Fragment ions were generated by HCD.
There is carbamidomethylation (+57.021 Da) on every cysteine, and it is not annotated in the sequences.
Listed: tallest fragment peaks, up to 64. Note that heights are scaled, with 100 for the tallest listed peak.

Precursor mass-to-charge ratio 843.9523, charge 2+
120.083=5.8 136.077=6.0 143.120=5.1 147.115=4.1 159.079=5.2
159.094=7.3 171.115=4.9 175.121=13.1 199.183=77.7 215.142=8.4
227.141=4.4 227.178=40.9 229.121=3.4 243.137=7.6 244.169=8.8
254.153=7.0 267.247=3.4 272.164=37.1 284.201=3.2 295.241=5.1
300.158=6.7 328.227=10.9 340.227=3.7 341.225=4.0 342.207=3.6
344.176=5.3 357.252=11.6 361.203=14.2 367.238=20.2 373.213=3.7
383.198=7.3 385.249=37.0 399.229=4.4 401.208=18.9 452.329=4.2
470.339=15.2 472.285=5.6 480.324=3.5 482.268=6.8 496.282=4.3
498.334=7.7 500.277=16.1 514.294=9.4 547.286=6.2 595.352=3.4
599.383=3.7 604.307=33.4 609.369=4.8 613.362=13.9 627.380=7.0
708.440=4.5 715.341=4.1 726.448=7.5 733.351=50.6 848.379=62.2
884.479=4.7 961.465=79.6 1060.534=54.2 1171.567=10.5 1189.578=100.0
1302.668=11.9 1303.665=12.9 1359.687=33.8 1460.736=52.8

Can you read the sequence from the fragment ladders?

Converting the precursor at m/z 843.9523 (2+) to neutral mass gives 1685.890 Da.

Series: y; read from: C-terminus; start: water plus a proton (19.018):
y1 175.121: +156.103 = R
y2 361.203: +186.082 = W
y3 547.286: +186.083 = W
y4 604.307: +57.021 = G
y5 733.351: +129.044 = E
y6 848.379: +115.028 = D
y7 961.465: +113.086 = L/I
y8 1060.534: +99.069 = V
y9 1189.578: +129.044 = E
y10 1302.668: +113.090 = L/I
y11 1359.687: +57.019 = G
y12 1460.736: +101.049 = T
What remains between the final y ion and the whole peptide (MH+)? 226.16 = perhaps L/I + L/I

In the b series, reading runs from the N-terminus and begins at a proton (1.007):
b2 227.178: +226.171 = perhaps L/I + L/I
b3 328.227: +101.049 = T
b4 385.249: +57.022 = G
b5 498.334: +113.085 = L/I
b6 627.380: +129.046 = E
b7 726.448: +99.068 = V

These singly charged ions give only part of the sequence: {226.171}TGLEVLDEGWWR. L = Leu or Ile.

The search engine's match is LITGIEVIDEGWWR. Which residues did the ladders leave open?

226.171: LI, 226.168 by calculation
Total: 1685.878 Da calculated, 1685.890 Da from the precursor.

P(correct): 99%
Ion assignments: 175.121 y1; 361.203 y2; 547.286 y3; 604.307 y4; 733.351 y5; 848.379 y6; 961.465 y7; 1060.534 y8; 1189.578 y9; 1302.668 y10; 1359.687 y11; 1460.736 y12; 227.178 b2; 328.227 b3; 385.249 b4; 498.334 b5; 627.380 b6; 726.448 b7; 344.176 y2-NH3; 715.341 y5-H2O; 1171.567 y9-H2O; 367.238 b4-H2O; 480.324 b5-H2O; 609.369 b6-H2O; 708.440 b7-H2O; 199.183 a2; 357.252 a4; 470.339 a5; 599.383 a6; 143.120 internal-GI-CO; 159.079 internal-TG; 171.115 internal-GI; 215.142 internal-IT; 229.121 internal-EV; 243.137 internal-IE; 254.153 internal-ITG-H2O; 272.164 internal-ITG; 300.158 internal-GIE; 342.207 internal-IEV; 399.229 internal-GIEV; 401.208 internal-TGIE; 159.094 immonium W; 1303.665 y10 isotope